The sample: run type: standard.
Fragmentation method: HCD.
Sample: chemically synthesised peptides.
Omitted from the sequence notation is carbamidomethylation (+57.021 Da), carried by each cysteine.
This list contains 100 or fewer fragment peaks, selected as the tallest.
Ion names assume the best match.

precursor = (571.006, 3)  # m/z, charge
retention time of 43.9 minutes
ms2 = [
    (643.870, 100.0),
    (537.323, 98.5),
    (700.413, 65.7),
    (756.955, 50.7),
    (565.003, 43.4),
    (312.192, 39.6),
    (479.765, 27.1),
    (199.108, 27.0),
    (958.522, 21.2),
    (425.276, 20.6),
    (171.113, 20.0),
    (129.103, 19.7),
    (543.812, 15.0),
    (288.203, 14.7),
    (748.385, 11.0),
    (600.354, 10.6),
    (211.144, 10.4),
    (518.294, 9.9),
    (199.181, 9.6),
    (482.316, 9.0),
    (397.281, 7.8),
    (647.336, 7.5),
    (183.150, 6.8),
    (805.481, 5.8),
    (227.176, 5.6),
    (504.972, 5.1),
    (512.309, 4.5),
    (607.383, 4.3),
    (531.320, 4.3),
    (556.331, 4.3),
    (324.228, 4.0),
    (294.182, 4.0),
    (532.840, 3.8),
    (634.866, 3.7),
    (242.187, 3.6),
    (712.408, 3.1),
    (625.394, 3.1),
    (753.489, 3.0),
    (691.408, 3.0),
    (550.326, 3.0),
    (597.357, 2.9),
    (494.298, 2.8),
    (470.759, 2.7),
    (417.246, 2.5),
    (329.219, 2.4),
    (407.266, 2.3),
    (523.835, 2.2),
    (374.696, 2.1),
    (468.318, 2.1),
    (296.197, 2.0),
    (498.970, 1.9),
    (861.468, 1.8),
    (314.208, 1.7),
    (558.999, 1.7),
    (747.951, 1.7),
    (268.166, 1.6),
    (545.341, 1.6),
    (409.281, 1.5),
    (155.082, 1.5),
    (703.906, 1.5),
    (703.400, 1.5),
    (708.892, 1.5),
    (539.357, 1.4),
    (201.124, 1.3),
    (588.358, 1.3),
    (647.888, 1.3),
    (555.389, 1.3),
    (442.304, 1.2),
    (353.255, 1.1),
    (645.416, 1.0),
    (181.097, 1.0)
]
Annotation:
y2 288.203
y3 417.246
y4 518.294
y5 647.336
y6 748.385
y6^2 374.696
y7 861.468
y8 958.522
y8^2 479.765
y9^2 543.812
y10^2 600.354
y11^2 643.870
y12^2 700.413
y13^2 756.955
y13^3 504.972
y14^2 805.481
y14^3 537.323
b2 199.108
b3 312.192
b4 425.276
b5 512.309
b6 625.394
b7 753.489
b9^2 482.316
b10^2 532.840
b11^2 597.357
b12^2 647.888
b13^2 712.408
y8-18^2 470.759
y11-18^2 634.866
y12-18^2 691.408
y13-18^2 747.951
b2-18 181.097
b3-18 294.182
b4-18 407.266
b5-18 494.298
b6-18 607.383
b10-18^2 523.835
b11-18^2 588.358
b13-18^2 703.400
a2 171.113
a4 397.281
precursor-18^3 565.003
int PL-28 183.150
int LI-28 199.181
int IS 201.124
int PL 211.144
int LI 227.176
int LK 242.187
int LIS-18 296.197
int LIS 314.208
int PLI 324.228
int SLK 329.219
int ISLK 442.304
b13-18^2 iso1 703.906
Candidate: TPLISLKPLTETELR
Posterior probability: 0.99
Also possible: n/a
Elemental formula: C77H135N19O24; Matched intensity: 94%; Stretches of unproven order: L14-R15